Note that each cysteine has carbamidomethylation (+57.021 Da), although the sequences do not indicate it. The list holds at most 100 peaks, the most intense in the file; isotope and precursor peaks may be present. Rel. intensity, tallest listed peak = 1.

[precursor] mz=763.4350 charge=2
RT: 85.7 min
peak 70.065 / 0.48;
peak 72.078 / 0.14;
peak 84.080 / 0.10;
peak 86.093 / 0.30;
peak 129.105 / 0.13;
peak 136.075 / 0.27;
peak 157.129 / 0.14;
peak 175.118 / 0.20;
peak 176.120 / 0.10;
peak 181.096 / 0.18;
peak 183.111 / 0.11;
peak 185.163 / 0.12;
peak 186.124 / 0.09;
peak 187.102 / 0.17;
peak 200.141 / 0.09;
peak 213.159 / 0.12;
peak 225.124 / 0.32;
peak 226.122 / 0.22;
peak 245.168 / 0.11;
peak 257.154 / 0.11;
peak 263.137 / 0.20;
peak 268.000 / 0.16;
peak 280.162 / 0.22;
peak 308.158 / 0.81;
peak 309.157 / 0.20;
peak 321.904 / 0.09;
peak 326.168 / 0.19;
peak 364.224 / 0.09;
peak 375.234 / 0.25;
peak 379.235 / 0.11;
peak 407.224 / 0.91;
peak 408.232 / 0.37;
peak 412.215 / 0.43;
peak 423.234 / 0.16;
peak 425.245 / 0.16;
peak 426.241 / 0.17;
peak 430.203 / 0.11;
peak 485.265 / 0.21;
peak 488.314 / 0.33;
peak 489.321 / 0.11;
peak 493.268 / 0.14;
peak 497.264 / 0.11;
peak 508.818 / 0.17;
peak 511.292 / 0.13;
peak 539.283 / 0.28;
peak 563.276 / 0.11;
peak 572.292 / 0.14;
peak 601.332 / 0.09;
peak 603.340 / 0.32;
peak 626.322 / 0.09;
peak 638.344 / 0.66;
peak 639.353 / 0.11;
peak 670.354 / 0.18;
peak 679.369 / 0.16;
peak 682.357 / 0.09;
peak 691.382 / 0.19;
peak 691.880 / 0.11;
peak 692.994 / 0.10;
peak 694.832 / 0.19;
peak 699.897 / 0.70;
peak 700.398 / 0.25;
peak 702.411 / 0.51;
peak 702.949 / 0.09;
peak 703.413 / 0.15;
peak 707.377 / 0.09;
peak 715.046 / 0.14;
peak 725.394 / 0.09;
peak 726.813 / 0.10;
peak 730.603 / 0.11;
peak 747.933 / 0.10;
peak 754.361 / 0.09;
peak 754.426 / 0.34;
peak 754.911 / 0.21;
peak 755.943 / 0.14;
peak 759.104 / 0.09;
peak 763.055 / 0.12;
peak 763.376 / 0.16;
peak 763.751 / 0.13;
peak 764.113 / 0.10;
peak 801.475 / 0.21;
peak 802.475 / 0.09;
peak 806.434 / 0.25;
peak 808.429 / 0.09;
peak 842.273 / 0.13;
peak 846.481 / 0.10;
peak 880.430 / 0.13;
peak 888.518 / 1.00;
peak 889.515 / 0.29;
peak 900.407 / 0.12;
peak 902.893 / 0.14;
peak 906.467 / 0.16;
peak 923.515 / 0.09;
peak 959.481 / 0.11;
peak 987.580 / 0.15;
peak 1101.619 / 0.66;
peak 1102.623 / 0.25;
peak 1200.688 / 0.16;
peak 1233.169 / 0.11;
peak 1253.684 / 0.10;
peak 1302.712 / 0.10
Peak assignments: 175.118 y1, 375.234 y3, 488.314 y4, 603.340 y5, 702.411 y6, 801.475 y7, 888.518 y8, 987.580 y9, 1101.619 y10, 1200.688 y11, 699.897 y13^2, 225.124 b2, 326.168 b3, 425.245 b4, 539.283 b5, 638.344 b6, 725.394 b7, 923.515 b9, 691.382 y13-NH3^2, 308.158 b3-H2O, 407.224 b4-H2O, 707.377 b7-H2O, 806.434 b8-H2O, 754.426 precursor-H2O^2, 754.911 precursor-NH3^2, 412.215 internal PTVN, 70.065 P immonium, 72.078 V immonium, 86.093 L/I immonium, 408.232 b4-H2O+i, 489.321 y4+i, 639.353 b6+i, 691.880 y13-NH3^2+i, 700.398 y13^2+i, 703.413 y6+i, 802.475 y7+i, 889.515 y8+i, 1102.623 y10+i
Best match: [+27.9949]-VPTVNVSVVDLTVR
Chance of being right: 0.90
PTMs: formylation on the N-terminus
Molecular formula: C67H116N18O22
Precursor mass error: +2.8 ppm
Explained intensity: 60%
Cleavages seen: 12 of 13
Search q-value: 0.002
Protein match: glyceraldehyde-3-phosphate dehydrogenase (phosphorylating) (g3pdh, A0A1S6PVK8)
Position in protein: 65-78
Neutral mass: 1524.855 Da
Residues whose order the peaks leave open: T12-V13

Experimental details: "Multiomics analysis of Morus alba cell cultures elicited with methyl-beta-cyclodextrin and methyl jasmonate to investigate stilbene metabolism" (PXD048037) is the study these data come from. The sample comes from Morus alba. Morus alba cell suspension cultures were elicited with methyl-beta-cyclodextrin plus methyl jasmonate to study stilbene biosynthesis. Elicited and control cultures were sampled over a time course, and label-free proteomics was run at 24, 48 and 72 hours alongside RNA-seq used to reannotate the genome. Experimental condition: material: suspension culture cells; extract: total protein, phenol extraction, tryptic digest. Digestion protease: trypsin. The mass spectrometer used was 6550 iFunnel Q-TOF LC/MS, with CID as the fragmentation method.